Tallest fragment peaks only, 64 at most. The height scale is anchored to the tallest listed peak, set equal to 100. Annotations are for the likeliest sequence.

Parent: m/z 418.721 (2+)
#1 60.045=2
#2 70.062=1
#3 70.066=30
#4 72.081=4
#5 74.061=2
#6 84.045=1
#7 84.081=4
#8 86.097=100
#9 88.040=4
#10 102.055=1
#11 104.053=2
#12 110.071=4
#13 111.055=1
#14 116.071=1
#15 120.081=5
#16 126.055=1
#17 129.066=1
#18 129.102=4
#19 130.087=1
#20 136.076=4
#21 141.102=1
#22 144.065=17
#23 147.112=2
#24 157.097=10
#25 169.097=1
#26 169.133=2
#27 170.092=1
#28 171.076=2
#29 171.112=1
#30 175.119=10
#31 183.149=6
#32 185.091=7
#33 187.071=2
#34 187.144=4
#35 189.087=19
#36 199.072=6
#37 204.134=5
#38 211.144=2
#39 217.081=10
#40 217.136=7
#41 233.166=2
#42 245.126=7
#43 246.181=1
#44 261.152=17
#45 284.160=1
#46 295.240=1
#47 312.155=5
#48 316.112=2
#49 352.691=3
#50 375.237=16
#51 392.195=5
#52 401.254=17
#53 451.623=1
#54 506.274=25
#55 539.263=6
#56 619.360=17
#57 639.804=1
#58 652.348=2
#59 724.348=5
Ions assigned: 147.112 is y1 +K, 204.134 is y2 +G, 392.195 is y3 +M[+57.0215], 539.263 is y4 +F, 652.348 is y5 +L, 185.091 is b2 +SP, 129.102 is y1-H2O, 130.087 is y1-NH3, 60.045 is a1, 157.097 is a2, 183.149 is internal PL-CO, 211.144 is internal PL, 70.066 is P immonium, 84.081 is K-NH3 immonium, 86.097 is L/I immonium, 104.053 is M immonium, 120.081 is F immonium
Rank 1: SPLFM[+57.0215]GK (75%); something unlisted (25%)

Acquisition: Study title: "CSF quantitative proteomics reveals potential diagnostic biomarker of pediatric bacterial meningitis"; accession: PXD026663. Sampled organism(s): Homo sapiens. Sample conditions: material: cerebrospinal fluid. The enzyme used for digestion was trypsin. Recorded on Q Exactive. Fragments with a clear isotope pattern were recalculated as singly charged ions.